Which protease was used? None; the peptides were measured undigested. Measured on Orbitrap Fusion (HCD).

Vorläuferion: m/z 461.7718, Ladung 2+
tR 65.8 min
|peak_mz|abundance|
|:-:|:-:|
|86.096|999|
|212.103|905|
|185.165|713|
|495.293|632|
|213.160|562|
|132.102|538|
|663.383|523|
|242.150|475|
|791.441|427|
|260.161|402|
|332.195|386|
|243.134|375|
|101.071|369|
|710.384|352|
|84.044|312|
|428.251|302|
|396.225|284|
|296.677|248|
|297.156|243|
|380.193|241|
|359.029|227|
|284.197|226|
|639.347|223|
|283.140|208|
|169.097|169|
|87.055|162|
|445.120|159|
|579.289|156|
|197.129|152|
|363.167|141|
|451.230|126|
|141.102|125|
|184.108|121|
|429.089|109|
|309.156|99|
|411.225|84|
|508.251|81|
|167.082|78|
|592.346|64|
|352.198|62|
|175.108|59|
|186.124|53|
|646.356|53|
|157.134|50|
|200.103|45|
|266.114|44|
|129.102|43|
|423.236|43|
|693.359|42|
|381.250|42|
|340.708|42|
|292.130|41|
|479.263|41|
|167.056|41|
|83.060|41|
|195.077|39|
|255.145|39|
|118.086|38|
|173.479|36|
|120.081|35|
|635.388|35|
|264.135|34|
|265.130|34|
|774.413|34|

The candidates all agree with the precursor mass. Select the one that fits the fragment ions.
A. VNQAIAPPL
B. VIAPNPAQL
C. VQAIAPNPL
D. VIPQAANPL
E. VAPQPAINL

B - VIAPNPAQL. How many b and y ions does each candidate match? 2 for A, 12 for B, 2 for C, 4 for D and 3 for E.

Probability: 99%
Fragment assignments:
- imm(L/I), 86.096
- int(PN), 212.103
- a(2), 185.165
- b(5), 495.293
- b(2), 213.160
- y(1), 132.102
- b(7), 663.383
- y(2)-H2O, 242.150
- b(8), 791.441
- y(2), 260.161
- y(2)-NH3, 243.134
- imm(Q), 101.071
- y(7), 710.384
- imm(Q-NH3), 84.044
- y(4), 428.251
- int(IAPN), 396.225
- int(PAQ), 297.156
- int(APNP), 380.193
- b(3), 284.197
- y(6), 639.347
- int(APN), 283.140
- int(AP), 169.097
- imm(N), 87.055
- int(AP-CO), 141.102
- int(PN-CO), 184.108
- int(PNP), 309.156
- y(4)-NH3, 411.225
- int(PNPAQ), 508.251
- b(6), 592.346
- b(7)-NH3, 646.356
- int(AQ), 200.103
- y(7)-NH3, 693.359
- b(4), 381.250
- a(7), 635.388
- b(8)-NH3, 774.413